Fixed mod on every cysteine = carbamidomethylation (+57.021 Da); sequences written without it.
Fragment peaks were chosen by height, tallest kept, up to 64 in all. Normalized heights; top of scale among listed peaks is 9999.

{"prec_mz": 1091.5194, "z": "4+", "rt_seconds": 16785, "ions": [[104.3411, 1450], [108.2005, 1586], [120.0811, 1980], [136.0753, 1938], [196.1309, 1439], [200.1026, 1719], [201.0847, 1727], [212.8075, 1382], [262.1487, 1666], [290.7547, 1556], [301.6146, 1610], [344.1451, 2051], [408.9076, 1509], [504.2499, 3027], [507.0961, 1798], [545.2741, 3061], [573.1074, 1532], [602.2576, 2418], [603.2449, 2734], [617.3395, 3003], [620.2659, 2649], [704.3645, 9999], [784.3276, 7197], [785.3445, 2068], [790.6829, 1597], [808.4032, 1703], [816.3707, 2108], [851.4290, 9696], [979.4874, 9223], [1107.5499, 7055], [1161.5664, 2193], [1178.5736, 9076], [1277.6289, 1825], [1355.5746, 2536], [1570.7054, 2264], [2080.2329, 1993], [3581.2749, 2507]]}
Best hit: EAAYNAITLPEEFHDFDQPLPDLDDIDVAQQFSLNQSR isolated at M+1, high, 90%
Modified residues: none | Matched intensity: 71% | Bond coverage: 11 of 37 | Protein: Double-strand-break repair protein rad21 homolog (RAD21, O60216) | Organism: Homo sapiens | Precursor neutral mass: 4362.048 Da (M+1 peak) | Order taken from the database: E1-A2, A3-A6, I7-D27, N35-Q36, S37-R38
Marked peaks: 704.3645 = y6+; 851.4290 = y7+; 979.4874 = y8+; 1178.5736 = y10+; 1107.5499 = y9+; 545.2741 = y9-H2O++; 504.2499 = y4+; 617.3395 = y5+; 603.2449 = b6-NH3+; 620.2659 = b6+; 602.2576 = b6-H2O+; 1161.5664 = y10-NH3+; 816.3707 = b8-H2O+; 785.3445 = b14-NH3++; 344.1451 = internal-DLD; 120.0811 = immonium F; 136.0753 = immonium Y; 1277.6289 = y11+; 201.0847 = b2+; 200.1026 = internal-AQ; 262.1487 = y2+

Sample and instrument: In terms of species, the sample is from Homo sapiens. Sample details: fraction: 07. Digestion enzyme: trypsin. The spectra were recorded with HCD fragmentation.